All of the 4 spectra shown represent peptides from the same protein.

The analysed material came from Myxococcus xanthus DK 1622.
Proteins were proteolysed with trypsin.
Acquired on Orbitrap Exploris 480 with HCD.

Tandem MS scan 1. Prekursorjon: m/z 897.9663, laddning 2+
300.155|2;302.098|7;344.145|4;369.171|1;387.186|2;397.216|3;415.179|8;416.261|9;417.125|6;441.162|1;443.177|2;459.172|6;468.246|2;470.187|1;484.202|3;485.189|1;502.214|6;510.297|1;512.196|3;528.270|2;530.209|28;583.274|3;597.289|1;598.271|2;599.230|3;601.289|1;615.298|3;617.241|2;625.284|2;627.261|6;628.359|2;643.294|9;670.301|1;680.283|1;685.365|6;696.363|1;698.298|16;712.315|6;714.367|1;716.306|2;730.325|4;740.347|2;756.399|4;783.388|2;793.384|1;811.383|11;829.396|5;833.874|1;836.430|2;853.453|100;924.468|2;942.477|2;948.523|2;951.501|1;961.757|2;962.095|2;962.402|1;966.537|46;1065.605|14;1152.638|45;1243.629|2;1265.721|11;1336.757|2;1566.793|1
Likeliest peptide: DIDDAISVLPAGPDGALR - very high, 99%
Peak identities: 853.453 y9 | 966.537 y10 | 1152.638 y12 | 530.209 b5 | 1065.605 y11 | 811.383 b8-H2O | 1265.721 y13 | 416.261 y4 | 643.294 b6 | 415.179 internal IDDA | 302.098 internal DDA | 459.172 b4 | 502.214 a5 | 712.315 b7-H2O | 685.365 y7 | 829.396 b8 | 730.325 b7 | 344.145 b3 | 756.399 y8 | 512.196 b5-H2O | 615.298 a6 | 942.477 b9 | 300.155 internal DAI | 1336.757 y14 | 387.186 internal DAIS | 924.468 b9-H2O | 625.284 b6-H2O | 948.523 y10-H2O | 836.430 y9-NH3 | 441.162 b4-H2O

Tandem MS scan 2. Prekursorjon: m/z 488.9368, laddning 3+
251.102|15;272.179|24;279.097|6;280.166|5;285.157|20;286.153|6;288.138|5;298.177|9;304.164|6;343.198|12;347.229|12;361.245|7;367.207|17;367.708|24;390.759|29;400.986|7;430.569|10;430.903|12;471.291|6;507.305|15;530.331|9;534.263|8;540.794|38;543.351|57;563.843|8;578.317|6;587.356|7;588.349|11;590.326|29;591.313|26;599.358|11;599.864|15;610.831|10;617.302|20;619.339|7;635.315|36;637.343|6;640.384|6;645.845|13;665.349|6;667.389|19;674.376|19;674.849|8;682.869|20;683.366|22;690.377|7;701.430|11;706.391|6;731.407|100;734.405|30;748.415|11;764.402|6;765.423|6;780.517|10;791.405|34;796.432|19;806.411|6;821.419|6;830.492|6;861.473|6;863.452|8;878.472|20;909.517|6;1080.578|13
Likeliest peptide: ERTFTVGMPVTVK - high, 90%
Peak identities: 731.407 y7 | 543.351 y5 | 635.315 b5 | 791.405 b7 | 590.326 y11++ | 272.179 y5++ | 617.302 b5-H2O | 347.229 y3 | 298.177 internal PVT | 534.263 b4 | 286.153 b2 | 280.166 internal PVT-H2O | 288.138 internal VGM

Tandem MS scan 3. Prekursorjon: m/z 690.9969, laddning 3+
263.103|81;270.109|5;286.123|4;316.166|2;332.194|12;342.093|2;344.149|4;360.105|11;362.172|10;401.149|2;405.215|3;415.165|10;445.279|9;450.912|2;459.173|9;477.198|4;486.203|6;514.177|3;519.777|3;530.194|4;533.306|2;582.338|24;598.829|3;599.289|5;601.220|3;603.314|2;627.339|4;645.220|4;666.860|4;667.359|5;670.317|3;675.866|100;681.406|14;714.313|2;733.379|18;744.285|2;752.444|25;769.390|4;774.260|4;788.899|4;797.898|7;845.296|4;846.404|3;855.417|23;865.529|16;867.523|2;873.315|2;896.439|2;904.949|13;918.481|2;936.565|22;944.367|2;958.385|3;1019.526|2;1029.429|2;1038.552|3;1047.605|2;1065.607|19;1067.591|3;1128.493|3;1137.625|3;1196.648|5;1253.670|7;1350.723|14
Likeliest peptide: DFVDEDPGMEALAVHINAK - very high, 99%
Peak identities: 675.866 y13++ | 263.103 b2 | 752.444 y7 | 582.338 y5 | 855.417 y16++ | 936.565 y9 | 1065.607 y10 | 733.379 y14++ | 865.529 y8 | 1350.723 y13 | 681.406 y6 | 904.949 y17++ | 332.194 y3 | 360.105 internal DED | 415.165 internal PGME | 362.172 b3 | 445.279 y4 | 459.173 internal VDED | 1253.670 y12 | 797.898 y15++ | 486.203 internal PGMEA | 667.359 y13-NH3++ | 1196.648 y11 | 270.109 internal DPG | 599.289 internal PGMEAL | 344.149 internal VDE | 627.339 y12++ | 788.899 y15-H2O++ | 286.123 internal PGM | 477.198 b4 | 666.860 y13-H2O++ | 598.829 y11++ | 846.404 y16-H2O++ | 1047.605 y10-H2O | 401.149 internal DPGM | 533.306 y10++ | 896.439 y17-NH3++ | 342.093 internal DED-H2O

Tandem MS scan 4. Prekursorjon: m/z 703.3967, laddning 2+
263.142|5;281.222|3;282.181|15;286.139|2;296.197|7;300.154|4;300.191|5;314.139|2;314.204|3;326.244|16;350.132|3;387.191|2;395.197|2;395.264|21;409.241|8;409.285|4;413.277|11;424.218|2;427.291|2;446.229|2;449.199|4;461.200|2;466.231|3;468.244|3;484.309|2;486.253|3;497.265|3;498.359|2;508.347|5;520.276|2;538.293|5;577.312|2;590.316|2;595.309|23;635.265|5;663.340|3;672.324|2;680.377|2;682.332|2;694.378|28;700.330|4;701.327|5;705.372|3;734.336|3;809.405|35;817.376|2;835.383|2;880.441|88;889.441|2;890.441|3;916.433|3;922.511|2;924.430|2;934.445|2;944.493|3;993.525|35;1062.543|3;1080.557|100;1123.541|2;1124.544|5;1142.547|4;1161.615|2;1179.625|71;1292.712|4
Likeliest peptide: LLVSIADVGEYVK - high, 90%
Peak identities: 1080.557 y10 | 880.441 y8 | 1179.625 y11 | 993.525 y9 | 809.405 y7 | 694.378 y6 | 595.309 y5 | 395.264 b4-H2O | 326.244 b3 | 282.181 internal LVS-H2O | 413.277 b4 | 409.241 y3 | 300.191 internal LVS | 538.293 y4 | 508.347 b5-H2O | 1292.712 y12 | 300.154 internal IAD | 350.132 internal GEY | 1062.543 y10-H2O | 497.265 y9++ | 1161.615 y11-H2O | 590.316 y11++ | 286.139 internal ADV | 520.276 y4-H2O | 387.191 internal SIAD

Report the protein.
exoribonuclease II (MXAN_0024, Q1DGB6).

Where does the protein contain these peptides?
DIDDAISVLPAGPDGALR (194-211), LLVSIADVGEYVK (212-224), DFVDEDPGMEALAVHINAK (508-526), ERTFTVGMPVTVK (602-614).

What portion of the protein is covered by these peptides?
63 of 631 residues covered (10%).